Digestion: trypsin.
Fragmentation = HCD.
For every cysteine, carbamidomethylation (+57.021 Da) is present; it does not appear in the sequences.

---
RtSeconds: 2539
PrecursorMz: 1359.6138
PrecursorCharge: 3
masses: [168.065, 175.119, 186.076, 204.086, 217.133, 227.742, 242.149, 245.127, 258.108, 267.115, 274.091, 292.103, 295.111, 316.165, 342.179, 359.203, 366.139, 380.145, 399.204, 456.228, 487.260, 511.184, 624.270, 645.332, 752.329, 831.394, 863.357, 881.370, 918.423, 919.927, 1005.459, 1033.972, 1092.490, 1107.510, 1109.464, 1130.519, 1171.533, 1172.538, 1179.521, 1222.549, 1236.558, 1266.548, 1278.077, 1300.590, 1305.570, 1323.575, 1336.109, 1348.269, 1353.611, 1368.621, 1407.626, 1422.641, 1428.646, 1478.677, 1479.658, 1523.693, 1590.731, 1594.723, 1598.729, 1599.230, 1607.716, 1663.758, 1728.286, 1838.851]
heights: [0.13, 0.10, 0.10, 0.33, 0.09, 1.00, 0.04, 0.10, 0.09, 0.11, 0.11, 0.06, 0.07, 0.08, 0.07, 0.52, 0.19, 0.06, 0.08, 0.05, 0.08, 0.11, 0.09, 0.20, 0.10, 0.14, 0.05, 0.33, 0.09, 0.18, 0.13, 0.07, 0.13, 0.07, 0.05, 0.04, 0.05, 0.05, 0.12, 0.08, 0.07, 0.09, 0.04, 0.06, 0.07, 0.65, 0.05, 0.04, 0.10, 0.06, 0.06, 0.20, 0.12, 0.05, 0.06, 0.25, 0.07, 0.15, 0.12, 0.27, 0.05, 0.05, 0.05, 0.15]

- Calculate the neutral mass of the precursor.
  Evaluating 3 × (m/z − 1.00728) gives 4075.820 Da.

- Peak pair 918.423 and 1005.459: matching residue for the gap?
  Gap: 87.036 | Match: serine (S) | Residue mass: 87.032

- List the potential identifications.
  1. MYTDIQEPMLNAAQEQFGGNPFATVGSSSSSGEGTQPSR, 99%

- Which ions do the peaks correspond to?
  y1 = 175.119, int IQ = 242.149, y2-NH3 = 245.127, int QE = 258.108, a2 = 267.115, b2 = 295.111, int PFA = 316.165, y3-NH3 = 342.179, y3 = 359.203, int YTD = 380.145, int PMLN = 456.228, y4 = 487.260, b4 = 511.184, b5 = 624.270, y6 = 645.332, b6 = 752.329, y8 = 831.394, b7-H2O = 863.357, b7 = 881.370, y9 = 918.423, y19(2+) = 919.927, y10 = 1005.459, y22(2+) = 1033.972, y11 = 1092.490, y23(2+) = 1107.510, b9 = 1109.464, y24(2+) = 1171.533, y12 = 1179.521, b10 = 1222.549, y13 = 1266.548, y14-H2O = 1305.570, y14 = 1323.575, p-H2O(3+) = 1353.611, b12 = 1407.626, y15 = 1422.641, y16 = 1523.693, y17 = 1594.723, y32(2+) = 1598.729, y32(2+) 13C = 1599.230, y19 = 1838.851

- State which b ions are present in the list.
  b2, b4, b5, b6, b7, b9, b10 and b12.

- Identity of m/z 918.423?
  The peak at m/z 918.423 comes from y9, that is, the last 9 residues (SGEGTQPSR), charge 1+.